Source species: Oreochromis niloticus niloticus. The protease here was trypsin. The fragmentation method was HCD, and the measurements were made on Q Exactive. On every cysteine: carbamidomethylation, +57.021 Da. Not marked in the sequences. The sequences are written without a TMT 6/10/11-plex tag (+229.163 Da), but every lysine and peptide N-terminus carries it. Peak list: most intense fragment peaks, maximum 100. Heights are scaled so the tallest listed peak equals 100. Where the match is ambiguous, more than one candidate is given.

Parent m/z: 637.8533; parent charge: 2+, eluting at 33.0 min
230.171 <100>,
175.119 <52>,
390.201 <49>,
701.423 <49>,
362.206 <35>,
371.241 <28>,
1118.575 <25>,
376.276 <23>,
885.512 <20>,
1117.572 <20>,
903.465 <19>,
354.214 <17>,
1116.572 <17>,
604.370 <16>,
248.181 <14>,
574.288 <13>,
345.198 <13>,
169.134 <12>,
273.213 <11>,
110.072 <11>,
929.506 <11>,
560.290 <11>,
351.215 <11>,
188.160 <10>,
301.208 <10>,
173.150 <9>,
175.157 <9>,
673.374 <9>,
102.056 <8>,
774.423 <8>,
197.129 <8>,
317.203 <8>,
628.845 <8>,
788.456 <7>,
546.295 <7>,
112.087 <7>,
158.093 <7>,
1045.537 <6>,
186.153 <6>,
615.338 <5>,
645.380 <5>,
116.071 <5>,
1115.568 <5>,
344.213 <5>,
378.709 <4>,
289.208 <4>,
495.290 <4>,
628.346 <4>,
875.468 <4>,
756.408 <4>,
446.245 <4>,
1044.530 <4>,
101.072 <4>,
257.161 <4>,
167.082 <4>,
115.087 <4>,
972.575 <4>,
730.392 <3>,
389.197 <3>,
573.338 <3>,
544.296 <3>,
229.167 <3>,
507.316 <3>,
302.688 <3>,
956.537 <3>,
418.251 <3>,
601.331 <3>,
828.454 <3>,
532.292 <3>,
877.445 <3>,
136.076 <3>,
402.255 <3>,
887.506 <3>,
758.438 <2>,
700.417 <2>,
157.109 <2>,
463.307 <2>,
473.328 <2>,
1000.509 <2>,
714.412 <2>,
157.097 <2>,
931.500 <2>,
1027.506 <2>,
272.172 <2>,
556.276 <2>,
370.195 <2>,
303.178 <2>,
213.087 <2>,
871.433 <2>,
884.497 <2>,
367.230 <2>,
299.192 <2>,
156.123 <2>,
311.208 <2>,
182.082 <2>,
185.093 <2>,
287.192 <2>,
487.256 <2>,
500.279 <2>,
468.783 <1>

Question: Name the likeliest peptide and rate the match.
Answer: {"CPSPPMK": "95%"}

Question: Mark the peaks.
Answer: 230.171 is tag ion; 351.215 is y4^2; 362.206 is a1; 376.276 is y1; 390.201 is b1; 487.256 is b2; 507.316 is y2; 546.295 is a3; 556.276 is b3-H2O; 574.288 is b3; 604.370 is y3; 628.845 is precursor-H2O^2; 701.423 is y4; 788.456 is y5; 885.512 is y6
Likely also present: DTNLTEPVR (2+, m/z 637.35): 175.119 is y1; 371.241 is y3; 446.245 is b2; 560.290 is b3; 601.331 is y5; 673.374 is b4; 714.412 is y6; 774.423 is b5; 828.454 is y7; 903.465 is b6; 929.506 is y8